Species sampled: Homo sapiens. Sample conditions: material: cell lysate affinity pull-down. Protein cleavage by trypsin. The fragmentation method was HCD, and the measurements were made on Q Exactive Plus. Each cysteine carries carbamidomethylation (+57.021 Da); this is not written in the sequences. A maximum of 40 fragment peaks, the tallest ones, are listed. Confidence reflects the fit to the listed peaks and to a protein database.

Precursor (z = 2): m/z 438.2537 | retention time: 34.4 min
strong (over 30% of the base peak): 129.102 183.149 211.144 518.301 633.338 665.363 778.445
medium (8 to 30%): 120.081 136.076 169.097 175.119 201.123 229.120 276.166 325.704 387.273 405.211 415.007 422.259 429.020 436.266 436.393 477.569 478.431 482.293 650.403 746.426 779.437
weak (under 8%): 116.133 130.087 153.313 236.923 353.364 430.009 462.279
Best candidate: PLFLETR, probability 99%
Intensity explained: 45%; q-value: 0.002; Protein: Isoform 2 of Cleavage and polyadenylation specificity factor subunit 6 (CPSF6, Q16630-2); Location: 244-250; Species: Homo sapiens; Neutral mass: 874.493 Da
Peaks accounted for:
| m/z | ion |
|---|---|
| 120.08 | Imm-F |
| 175.12 | y1 |
| 183.15 | a2 |
| 211.14 | b2 |
| 276.17 | y2 |
| 405.21 | y3 |
| 665.36 | y5 |
| 778.45 | y6 |